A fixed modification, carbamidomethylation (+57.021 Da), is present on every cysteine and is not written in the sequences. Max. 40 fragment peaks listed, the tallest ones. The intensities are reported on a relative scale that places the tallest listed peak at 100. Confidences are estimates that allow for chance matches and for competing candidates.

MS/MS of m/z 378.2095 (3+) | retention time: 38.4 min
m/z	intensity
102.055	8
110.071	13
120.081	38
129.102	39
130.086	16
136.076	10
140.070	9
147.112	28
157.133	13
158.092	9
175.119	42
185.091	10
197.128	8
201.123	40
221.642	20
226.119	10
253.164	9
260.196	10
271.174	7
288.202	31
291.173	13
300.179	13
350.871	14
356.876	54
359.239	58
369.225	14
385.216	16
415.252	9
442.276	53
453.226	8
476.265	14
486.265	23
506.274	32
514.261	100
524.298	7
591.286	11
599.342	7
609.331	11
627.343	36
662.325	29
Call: LRDEIM(ox)ALR
Confidence in the match: firm, 99%
PTMs: oxidation on M6 | Molecular formula: C47H85N15O15S | Matched intensity: 56% | Bond coverage: 6 of 8 | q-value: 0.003 | Protein's organism: Mus musculus
Annotation:
102.055  E immonium
158.092  y1-NH3
175.119  y1
253.164  b2-NH3
271.174  y2-NH3
288.202  y2
356.876  parent-CH4SO(3+)
359.239  y3
385.216  b3
442.276  y4-CH4SO
486.265  a4
506.274  y4
514.261  b4
599.342  a5
609.331  b5-H2O
627.343  b5

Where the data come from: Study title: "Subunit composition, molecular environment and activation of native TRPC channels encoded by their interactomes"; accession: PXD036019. The study covers Mus musculus and Rattus norvegicus. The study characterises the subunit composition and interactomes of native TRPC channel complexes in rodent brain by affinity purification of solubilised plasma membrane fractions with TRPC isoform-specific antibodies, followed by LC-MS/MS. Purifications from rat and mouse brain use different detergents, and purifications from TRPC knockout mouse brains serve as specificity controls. Cleaved with trypsin.